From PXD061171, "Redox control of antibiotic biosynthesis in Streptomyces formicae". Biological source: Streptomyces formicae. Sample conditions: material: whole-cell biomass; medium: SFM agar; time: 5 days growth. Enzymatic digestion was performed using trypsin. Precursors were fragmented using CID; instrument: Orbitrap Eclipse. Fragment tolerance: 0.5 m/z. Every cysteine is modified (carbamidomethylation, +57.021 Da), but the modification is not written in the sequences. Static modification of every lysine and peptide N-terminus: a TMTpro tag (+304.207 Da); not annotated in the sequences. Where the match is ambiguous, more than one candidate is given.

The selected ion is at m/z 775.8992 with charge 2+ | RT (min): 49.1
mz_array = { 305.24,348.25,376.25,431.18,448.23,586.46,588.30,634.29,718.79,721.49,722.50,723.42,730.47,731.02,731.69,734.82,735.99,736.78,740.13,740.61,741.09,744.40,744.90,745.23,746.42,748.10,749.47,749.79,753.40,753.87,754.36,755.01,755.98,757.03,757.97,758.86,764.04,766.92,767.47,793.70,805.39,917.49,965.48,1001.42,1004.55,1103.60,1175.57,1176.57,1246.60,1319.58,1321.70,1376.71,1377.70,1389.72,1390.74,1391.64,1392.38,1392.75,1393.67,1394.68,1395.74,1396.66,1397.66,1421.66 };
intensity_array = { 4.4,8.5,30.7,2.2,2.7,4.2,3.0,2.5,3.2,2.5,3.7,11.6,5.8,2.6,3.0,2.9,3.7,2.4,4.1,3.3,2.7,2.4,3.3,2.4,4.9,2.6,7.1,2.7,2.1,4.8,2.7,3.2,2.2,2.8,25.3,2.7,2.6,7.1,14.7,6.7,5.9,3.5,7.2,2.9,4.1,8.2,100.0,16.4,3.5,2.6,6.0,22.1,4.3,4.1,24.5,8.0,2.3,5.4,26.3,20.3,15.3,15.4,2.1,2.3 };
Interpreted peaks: 448.23 is y4, 634.29 is y6 +SV, 805.39 is y8 +GN, 965.48 is y9 +C, 1175.57 is y11 +PL, 588.30 is y11 2+, 376.25 is b1 +A, 586.46 is b3 +PL, 746.42 is b4 +C, 917.49 is b6 +GN, 1004.55 is b7 +S, 1103.60 is b8 +V, 1376.71 is b11 +GTD, 431.18 is y4-NH3, 348.25 is a1, 766.92 is parent-H2O 2+, 1176.57 is y11 iso1, 1377.70 is b11 iso1
Best hit: APLCGNSVGTDR
Posterior probability: 0.99
Mods: only the fixed ones | Formula: C57[13C]7H108N18[15N]2O22S | Theoretical neutral mass: 1549.7843 Da | Intensity explained: 45% | Bond coverage: 7 of 11 | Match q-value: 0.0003 | Neutral mass: 1549.784 Da | Residues whose order the peaks leave open: P2-L3, G5-N6, G9-D11